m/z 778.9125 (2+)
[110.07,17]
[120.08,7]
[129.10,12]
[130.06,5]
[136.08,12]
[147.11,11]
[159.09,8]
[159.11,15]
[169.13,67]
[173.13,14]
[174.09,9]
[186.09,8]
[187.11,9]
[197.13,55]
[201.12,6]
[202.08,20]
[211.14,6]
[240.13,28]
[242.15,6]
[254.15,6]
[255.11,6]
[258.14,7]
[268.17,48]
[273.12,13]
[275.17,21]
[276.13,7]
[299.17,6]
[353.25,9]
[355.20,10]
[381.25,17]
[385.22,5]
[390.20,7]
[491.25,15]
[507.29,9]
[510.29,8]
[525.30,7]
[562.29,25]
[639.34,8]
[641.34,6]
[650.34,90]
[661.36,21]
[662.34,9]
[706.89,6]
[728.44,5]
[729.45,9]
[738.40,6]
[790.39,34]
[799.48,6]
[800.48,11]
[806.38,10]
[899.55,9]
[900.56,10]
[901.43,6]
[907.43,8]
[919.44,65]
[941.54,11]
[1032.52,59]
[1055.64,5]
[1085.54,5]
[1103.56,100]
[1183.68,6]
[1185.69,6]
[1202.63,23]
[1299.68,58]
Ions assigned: y1-H2O at 129.10 | y1 at 147.11 | internal-PV-CO at 169.13 | internal-PV at 197.13 | y2-NH3 at 201.12 | internal-LP at 211.14 | b3-H2O at 240.13 | b3 at 258.14 | internal-PVA at 268.17 | y3 at 275.17 | b4 at 355.20 | internal-LPVA at 381.25 | y4 at 390.20 | y5 at 491.25 | b6-H2O at 507.29 | internal-PVALE at 510.29 | b6 at 525.30 | y6 at 562.29 | internal-PVALEE at 639.34 | y13-H2O(2+) at 641.34 | y13(2+) at 650.34 | y7 at 661.36 | y14(2+) at 706.89 | y8 at 790.39 | y9-H2O at 901.43 | y9 at 919.44 | y10 at 1032.52 | y11-H2O at 1085.54 | y11 at 1103.56 | y12 at 1202.63 | y13 at 1299.68
Peptide: GSLPVALEEVATDGAK
Probability correct: 99%
PTMs: none; Molecular formula: C67H113N17O25; Error: +0.7 ppm; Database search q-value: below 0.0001; Stretches of unproven order: G1-S2, G14-A15
Probably mixed in: NSAASIGQLYDALHAPETHDTLC[Carbamidomethyl]WNTDTGSGGYTHK (5+), giving b2 at 202.08 | b3 at 273.12 | y3 at 385.22 | y8 at 806.38 | y9 at 907.43

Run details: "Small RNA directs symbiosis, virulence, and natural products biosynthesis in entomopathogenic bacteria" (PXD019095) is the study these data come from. Taxon: Photorhabdus laumondii. Peptides were generated by digestion with trypsin. Mass spectrometer used: Q Exactive.